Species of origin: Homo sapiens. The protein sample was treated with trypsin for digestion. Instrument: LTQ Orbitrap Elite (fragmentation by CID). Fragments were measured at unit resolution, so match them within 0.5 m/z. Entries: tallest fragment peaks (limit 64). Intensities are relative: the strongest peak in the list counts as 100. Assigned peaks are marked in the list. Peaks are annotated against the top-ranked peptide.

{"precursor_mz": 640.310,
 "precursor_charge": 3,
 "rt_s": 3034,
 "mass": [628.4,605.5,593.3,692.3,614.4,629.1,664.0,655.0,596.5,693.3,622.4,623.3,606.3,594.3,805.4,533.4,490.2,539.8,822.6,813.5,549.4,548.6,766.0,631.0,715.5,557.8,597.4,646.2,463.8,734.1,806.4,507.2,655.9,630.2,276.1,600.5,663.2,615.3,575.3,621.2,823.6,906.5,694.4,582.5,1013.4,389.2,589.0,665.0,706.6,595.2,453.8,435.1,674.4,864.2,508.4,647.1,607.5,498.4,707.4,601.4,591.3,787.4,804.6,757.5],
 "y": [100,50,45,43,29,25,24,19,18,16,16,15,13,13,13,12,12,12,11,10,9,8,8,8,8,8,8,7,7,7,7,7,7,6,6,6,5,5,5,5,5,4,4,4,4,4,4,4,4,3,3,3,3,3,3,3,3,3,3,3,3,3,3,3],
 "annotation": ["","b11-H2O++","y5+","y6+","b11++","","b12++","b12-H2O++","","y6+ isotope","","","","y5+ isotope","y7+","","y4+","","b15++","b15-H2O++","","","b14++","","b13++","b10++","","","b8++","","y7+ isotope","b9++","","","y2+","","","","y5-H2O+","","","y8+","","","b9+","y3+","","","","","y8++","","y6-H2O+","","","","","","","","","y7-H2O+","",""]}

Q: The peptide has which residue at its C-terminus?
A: Arginine, written R.

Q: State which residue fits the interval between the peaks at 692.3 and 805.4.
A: For a gap of 113.1, the match is leucine or isoleucine (L/I), with residue mass 113.1.

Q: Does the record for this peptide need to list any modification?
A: Yes, the peptide has oxidation on M5.

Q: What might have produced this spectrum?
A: DLHNM(ox)QNGSTLVCTLTR, almost certain